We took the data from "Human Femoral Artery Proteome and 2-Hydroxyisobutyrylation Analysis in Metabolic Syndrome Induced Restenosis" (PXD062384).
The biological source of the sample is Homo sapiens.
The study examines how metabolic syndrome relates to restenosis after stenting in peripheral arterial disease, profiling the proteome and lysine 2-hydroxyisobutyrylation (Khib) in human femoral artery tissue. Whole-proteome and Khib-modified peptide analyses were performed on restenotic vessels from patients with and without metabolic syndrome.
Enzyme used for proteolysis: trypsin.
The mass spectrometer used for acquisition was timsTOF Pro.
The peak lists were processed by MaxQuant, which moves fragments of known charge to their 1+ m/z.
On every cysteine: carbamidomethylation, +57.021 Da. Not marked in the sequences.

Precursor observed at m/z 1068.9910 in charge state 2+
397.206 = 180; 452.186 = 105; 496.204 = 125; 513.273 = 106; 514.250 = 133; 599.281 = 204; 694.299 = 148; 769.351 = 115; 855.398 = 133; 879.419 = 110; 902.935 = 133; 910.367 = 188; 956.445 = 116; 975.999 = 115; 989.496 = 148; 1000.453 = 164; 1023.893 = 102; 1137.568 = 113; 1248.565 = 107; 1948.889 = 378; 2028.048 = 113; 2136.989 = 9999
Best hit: STFDKDTDSAITNCALSYK
ID confidence: probable
Formula: C90H141N23O35S | Calculated mass: 2135.9681 Da | Error: -0.3 ppm | Matched intensity: 9% | Protein's organism: Homo sapiens | Neutral mass: 2135.967 Da | Cleavage: one end was not made by the enzyme | Order not shown by the fragments: S1-T2, F3-D6, T7-D8, S9-I11, N13-L16, S17-K19
Annotation:
ion	m/z
y3	397.21
b6	694.30
y7	855.40
b8	910.37
y8	956.45
y17	1948.89